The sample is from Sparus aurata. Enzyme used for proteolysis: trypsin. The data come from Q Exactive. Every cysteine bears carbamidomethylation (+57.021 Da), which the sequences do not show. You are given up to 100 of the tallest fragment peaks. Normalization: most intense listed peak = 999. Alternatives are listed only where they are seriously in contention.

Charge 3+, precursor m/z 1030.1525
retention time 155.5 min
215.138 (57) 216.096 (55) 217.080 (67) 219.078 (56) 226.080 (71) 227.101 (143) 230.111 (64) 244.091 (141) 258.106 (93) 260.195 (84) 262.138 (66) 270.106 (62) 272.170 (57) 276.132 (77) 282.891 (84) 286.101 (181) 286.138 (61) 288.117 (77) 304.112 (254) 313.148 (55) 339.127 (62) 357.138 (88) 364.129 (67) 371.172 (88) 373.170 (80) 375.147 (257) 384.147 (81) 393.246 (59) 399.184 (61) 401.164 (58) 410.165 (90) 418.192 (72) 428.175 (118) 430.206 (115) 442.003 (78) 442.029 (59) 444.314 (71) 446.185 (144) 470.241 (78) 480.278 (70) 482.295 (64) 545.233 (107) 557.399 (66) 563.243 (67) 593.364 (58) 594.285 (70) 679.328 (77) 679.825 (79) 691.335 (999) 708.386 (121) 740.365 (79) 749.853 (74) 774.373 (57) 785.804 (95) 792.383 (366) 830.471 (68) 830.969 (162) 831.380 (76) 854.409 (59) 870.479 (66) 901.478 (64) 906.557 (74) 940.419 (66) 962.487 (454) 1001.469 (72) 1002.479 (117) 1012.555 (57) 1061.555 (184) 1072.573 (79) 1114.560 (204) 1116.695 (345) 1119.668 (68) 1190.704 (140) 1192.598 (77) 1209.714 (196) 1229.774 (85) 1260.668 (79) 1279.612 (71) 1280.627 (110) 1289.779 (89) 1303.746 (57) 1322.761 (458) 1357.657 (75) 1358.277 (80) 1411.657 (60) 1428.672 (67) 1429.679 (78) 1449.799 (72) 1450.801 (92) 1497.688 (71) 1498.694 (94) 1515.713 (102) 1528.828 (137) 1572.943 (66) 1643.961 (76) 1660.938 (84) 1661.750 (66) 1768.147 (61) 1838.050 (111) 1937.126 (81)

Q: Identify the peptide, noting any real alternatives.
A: GVFHGIENFINEASYMSMVGLTPGFQDK, confident, 99%

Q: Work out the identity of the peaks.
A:
262.138,y2
270.106,int(EAS-H2O)
288.117,int(EAS)
373.170,y3-NH3
430.206,int(PGFQ)
545.233,int(PGFQD)
594.285,y5
679.328,b12²⁺
679.825,b12²⁺ 13C
691.335,y6
740.365,b7
749.853,b14-NH3²⁺
774.373,y7-H2O
792.383,y7
831.380,b15-NH3²⁺
854.409,b8
940.419,b17-NH3²⁺
962.487,y9
1001.469,b9
1061.555,y10
1114.560,b10
1192.598,y11
1411.657,b13-NH3
1428.672,b13
1429.679,b13 13C
1497.688,b14-H2O
1498.694,b14-NH3
1515.713,b14
1661.750,b15-NH3
Looks chimeric with: STDAAPEPASILVGHAETLLPLLSLLGLYK/3 at m/z 1030.58, with b3 304.112, b4 375.147, b5 446.185, y4 480.278, y5 593.364, y8 906.557, y10 1116.695, y11 1229.774, y14 1572.943, y18 1937.126